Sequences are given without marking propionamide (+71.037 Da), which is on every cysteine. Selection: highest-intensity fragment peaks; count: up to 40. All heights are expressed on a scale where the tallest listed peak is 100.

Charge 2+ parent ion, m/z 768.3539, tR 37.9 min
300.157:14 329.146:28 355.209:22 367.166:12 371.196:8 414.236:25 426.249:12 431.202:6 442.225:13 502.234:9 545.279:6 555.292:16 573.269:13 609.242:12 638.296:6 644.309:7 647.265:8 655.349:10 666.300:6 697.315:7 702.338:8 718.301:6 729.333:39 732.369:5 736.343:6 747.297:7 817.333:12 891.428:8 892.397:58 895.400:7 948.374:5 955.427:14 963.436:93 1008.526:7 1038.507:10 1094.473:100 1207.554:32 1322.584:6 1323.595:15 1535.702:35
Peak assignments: 1094.473 y9; 963.436 y8; 892.397 y7; 729.333 y6; 1535.702 precursor; 1207.554 y10; 329.146 b4; 414.236 a5; 355.209 y3; 555.292 y5; 300.157 int. ADL; 442.225 b5; 573.269 b6; 426.249 y4; 644.309 b7; 697.315 y12++; 545.279 a6; 1322.584 y11
ID: AAADLMAYCEAHAK (99%)
Modifications: only the fixed ones | Molecular formula: C65H102N18O21S2 | Precursor mass error: +1.6 ppm | Matched intensity: 74% | Bond coverage: 10 of 13 | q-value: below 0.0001 | Source protein: Guanine nucleotide-binding protein G(I)/G(S)/G(O) subunit gamma-2 (GNG2, P59768) | Position in protein: 33-46 | Species: Homo sapiens | Stretches of unproven order: H12-K14

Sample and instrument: The analysed material came from Homo sapiens. Experimental condition: material: cerebral cortex; clinical group: Alzheimer disease; extract: sarkosyl-insoluble fraction. The protein sample was treated with trypsin for digestion. The mass spectrometer was timsTOF Pro.